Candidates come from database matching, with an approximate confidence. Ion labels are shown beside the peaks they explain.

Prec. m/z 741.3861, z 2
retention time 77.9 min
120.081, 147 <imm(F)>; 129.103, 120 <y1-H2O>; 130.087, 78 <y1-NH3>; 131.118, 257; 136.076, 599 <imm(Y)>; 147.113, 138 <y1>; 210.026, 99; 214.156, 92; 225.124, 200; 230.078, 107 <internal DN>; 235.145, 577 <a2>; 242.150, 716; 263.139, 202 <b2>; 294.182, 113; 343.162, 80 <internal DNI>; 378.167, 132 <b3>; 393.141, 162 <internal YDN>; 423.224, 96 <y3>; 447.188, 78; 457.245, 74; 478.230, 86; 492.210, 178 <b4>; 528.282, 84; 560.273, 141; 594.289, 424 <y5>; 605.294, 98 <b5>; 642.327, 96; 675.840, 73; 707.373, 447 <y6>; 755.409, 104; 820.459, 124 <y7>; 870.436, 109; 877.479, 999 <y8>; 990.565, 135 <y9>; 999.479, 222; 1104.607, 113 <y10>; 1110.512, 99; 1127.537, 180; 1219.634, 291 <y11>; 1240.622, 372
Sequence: VYDNIGILGNFEK - high
Modifications: none | Monoisotopic mass: 1480.7562 Da | Error: +1.0 ppm | Matched intensity: 62% | Bond coverage: 9 of 12 | Protein match: Large ribosomal subunit protein mL51 (MRPL51, Q4U2R6) | Residues: 56-68 | Organism: Homo sapiens | Residues the ladder does not order: V1-Y2, G9-N10, F11-E12

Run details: The analysed material came from Homo sapiens. Experimental condition: material: kidney tissue; method: LC-MS/MS, Q Exactive HF. How were the ions fragmented? By HCD.